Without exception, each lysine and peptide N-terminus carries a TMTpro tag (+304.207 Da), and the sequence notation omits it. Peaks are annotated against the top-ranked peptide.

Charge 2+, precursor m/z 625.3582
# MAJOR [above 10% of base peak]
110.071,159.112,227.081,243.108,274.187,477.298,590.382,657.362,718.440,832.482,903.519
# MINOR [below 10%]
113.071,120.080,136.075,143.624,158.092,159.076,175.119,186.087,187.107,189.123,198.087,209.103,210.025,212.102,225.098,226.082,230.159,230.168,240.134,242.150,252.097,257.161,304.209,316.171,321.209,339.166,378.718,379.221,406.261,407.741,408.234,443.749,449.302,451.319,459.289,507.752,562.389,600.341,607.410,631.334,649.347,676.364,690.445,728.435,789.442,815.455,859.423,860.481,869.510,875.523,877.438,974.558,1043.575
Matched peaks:
189.123 → y2
406.261 → b1
477.298 → b2
590.382 → b3
718.440 → b4
832.482 → b5
903.519 → b6
974.558 → b7
459.289 → b2-H2O
815.455 → b5-NH3
1043.575 → b8-H2O
449.302 → a2
562.389 → a3
690.445 → a4
875.523 → a6
158.092 → int NA-CO
159.076 → int AS
159.112 → int SV-CO
186.087 → int NA
187.107 → int SV
242.150 → int LQ
243.108 → int QN
First choice: TALQNAASVA (confidence 99%)
Precursor error: +1.6 ppm
Share of listed intensity explained: 65%
Peptide ends: one end was not made by the enzyme
Stretches of unproven order: V9-A10

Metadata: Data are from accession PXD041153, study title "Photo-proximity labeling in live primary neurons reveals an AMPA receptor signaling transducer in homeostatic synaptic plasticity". Proteins were digested with trypsin. Note that the instrument was Orbitrap Exploris 480. These are deconvoluted peaks, so an ion of higher charge, the precursor included, can appear at its 1+ m/z.